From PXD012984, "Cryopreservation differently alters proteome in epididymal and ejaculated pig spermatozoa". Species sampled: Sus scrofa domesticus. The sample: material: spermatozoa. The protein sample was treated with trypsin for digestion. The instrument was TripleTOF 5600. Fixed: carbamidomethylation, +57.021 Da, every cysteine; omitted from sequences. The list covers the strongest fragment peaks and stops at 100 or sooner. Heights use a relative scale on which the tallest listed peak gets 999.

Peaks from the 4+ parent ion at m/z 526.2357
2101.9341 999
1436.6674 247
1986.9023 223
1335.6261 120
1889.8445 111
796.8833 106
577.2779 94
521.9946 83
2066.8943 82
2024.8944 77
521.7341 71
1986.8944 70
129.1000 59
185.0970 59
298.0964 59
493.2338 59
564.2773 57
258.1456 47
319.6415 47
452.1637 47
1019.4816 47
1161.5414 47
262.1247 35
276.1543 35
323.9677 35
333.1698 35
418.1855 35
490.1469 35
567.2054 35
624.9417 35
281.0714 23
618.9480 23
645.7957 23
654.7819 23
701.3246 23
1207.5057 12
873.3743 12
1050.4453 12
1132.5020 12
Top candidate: DPCHGVTCRPQETCKEK
Estimated confidence: 0.99
Calculated monoisotopic mass: 2100.9139 Da
Bond coverage: 12 of 16
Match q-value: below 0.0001
Residues whose order the peaks leave open: C8-R9, P10-Q11, C14-K15, E16-K17
Assigned peaks: 2101.9341 precursor | 1436.6674 y11 | 1335.6261 y10 | 1889.8445 y15 | 796.8833 y13^2 | 577.2779 y14^3 | 521.7341 precursor-H2O^4 | 1986.8944 y16 | 564.2773 y4 | 258.1456 y2-H2O | 1019.4816 y8 | 276.1543 y2 | 333.1698 y5^2 | 418.1855 internal-TCR | 567.2054 b5 | 654.7819 b11^2